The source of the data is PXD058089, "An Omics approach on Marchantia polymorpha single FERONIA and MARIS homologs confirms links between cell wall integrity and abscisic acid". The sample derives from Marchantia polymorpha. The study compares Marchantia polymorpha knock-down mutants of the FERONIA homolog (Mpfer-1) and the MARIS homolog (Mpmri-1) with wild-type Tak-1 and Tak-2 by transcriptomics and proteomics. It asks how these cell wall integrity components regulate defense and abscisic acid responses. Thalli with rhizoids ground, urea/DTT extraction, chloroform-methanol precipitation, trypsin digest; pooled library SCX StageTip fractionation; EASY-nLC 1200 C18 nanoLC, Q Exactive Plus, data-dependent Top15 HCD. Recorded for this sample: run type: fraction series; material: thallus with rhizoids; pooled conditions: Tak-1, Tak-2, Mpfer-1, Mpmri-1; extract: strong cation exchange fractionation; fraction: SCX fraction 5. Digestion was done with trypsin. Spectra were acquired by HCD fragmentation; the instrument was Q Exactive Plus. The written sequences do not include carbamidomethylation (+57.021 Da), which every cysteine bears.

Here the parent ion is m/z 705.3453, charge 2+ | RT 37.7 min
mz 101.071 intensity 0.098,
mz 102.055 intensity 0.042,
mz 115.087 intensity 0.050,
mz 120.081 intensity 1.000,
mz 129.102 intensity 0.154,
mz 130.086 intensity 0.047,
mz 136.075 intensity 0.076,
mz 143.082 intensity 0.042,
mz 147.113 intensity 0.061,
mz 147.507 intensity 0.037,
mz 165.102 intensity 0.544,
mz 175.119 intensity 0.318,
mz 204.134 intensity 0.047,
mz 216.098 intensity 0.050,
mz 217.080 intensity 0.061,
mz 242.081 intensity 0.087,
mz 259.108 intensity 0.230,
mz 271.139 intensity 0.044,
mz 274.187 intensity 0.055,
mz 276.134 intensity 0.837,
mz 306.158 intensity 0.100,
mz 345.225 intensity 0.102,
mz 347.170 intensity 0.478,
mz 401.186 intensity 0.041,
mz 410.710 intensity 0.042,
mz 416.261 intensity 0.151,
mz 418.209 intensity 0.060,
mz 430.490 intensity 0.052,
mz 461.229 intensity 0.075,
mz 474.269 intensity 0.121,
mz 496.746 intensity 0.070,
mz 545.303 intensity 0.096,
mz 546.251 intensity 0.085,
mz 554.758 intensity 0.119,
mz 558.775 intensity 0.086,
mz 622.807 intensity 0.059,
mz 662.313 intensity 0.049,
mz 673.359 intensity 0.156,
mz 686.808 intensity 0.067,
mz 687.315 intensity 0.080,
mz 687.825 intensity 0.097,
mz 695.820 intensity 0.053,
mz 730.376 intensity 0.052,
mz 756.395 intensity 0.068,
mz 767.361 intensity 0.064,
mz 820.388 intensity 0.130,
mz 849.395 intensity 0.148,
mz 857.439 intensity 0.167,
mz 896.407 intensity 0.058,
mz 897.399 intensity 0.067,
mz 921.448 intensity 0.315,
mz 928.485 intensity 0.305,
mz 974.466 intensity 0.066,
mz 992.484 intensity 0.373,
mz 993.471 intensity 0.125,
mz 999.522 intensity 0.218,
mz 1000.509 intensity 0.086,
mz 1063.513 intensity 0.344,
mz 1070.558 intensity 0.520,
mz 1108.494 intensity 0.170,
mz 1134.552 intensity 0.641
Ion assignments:
m/z 175.12: y1 +R
m/z 274.19: y2 +V
m/z 345.23: y3 +A
m/z 416.26: y4 +A
m/z 545.30: y5 +E
m/z 673.36: y6 +Q
m/z 820.39: y7 +M[Oxidation]
m/z 410.71: y7^2+
m/z 921.45: y8 +T
m/z 461.23: y8^2+
m/z 992.48: y9 +A
m/z 496.75: y9^2+
m/z 1063.51: y10 +A
m/z 1134.55: y11 +A
m/z 276.13: b2 +FQ
m/z 347.17: b3 +A
m/z 418.21: b4 +A
m/z 756.40: y7-CH4SO
m/z 928.49: y9-CH4SO
m/z 974.47: y9-H2O
m/z 999.52: y10-CH4SO
m/z 1070.56: y11-CH4SO
m/z 558.78: y11-H2O^2+
m/z 622.81: y12-H2O^2+
m/z 259.11: b2-NH3
m/z 401.19: b4-NH3
m/z 115.09: internal-AA-CO
m/z 143.08: internal-AA
m/z 271.14: internal-QAA
m/z 101.07: imm. Q
m/z 102.06: imm. E
m/z 120.08: imm. F
Candidates, best first:
- FQAAATM[Oxidation]QEAAVR, confident, 99%
Mods: oxidation on M7; Error: -0.6 ppm; Backbone bonds with an ion: 11 of 12; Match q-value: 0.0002; Observed mass: 1408.676 Da; Order not fixed by the main ion series: F1-Q2